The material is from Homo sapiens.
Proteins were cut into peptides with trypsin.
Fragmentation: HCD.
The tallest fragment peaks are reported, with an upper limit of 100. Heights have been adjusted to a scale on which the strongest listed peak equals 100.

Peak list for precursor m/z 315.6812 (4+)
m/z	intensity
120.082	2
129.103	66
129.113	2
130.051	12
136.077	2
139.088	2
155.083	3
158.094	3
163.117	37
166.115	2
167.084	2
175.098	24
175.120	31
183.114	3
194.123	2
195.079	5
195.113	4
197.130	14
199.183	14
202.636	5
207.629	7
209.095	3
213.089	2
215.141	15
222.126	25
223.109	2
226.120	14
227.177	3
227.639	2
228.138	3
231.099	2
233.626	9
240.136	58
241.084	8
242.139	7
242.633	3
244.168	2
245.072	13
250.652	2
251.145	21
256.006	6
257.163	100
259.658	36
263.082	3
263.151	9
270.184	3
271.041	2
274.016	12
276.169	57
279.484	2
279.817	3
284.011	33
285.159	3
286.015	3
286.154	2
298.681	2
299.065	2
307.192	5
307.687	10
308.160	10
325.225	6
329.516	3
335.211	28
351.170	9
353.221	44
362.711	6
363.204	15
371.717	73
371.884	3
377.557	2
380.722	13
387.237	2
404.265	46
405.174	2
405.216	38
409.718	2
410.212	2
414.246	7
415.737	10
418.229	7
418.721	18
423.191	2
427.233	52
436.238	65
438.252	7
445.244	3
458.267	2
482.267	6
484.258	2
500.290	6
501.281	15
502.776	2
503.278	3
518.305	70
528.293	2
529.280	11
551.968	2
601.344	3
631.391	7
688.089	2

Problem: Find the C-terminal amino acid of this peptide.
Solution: Arginine, R.

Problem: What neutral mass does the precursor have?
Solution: By the relation M = (m/z − 1.00728) × 4, M is 1258.696 Da.

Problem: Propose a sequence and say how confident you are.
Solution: EKIEELNKTR (prob. 0.99)

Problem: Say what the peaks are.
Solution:
129.113	imm. R
158.094	y1-NH3
175.120	y1
194.123	y3-NH3 2+
202.636	y3 2+
228.138	internal LN
240.136	b2-H2O
250.652	y4-H2O 2+
251.145	y4-NH3 2+
259.658	y4 2+
276.169	y2
307.192	y5-H2O 2+
307.687	y5-NH3 2+
353.221	b3-H2O
371.717	y6-H2O 2+
377.557	y9 3+
380.722	y6 2+
387.237	y3-NH3
404.265	y3
436.238	y7-H2O 2+
445.244	y7 2+
482.267	b4-H2O
484.258	b8-NH3 2+
501.281	y4-NH3
518.305	y4
631.391	y5